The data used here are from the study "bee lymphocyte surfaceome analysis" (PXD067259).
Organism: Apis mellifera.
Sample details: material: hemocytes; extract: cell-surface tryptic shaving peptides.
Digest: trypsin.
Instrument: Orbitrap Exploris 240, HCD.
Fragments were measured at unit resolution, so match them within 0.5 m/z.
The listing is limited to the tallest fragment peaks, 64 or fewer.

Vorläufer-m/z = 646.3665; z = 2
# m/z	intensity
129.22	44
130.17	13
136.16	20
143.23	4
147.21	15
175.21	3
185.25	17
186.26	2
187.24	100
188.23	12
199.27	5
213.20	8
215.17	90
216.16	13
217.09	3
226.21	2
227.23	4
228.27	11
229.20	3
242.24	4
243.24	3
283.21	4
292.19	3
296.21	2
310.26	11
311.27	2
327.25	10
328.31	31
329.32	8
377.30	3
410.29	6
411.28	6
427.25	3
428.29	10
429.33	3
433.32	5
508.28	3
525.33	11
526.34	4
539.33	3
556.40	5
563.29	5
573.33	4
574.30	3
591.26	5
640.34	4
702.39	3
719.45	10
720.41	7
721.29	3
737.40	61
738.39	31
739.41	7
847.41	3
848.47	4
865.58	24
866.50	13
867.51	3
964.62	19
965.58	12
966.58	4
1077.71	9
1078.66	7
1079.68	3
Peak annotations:
y1-H2O	129.22
imm. Y	136.16
y1	147.21
a2	187.24
b2	215.17
y2-H2O	292.19
y2 or b3-H2O	310.26
b3	328.31
y3	411.28
b4	427.25
y7++	433.32
y4-NH3	508.28
y4	525.33
y4 13C	526.34
y9++	539.33
y5	640.34
y6-H2O	719.45
y6	737.40
y6 13C	738.39
y7-NH3	848.47
y7	865.58
y7 13C	866.50
y8	964.62
y9	1077.71
y9 13C	1078.66
Suggested sequence: TLIVKPDNTYK - 99%
Elemental formula: C59H98N14O18
Calculated monoisotopic mass: 1290.7184 Da
Matched intensity: 71%
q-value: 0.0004
Stretches of unproven order: T1-L2, T9-Y10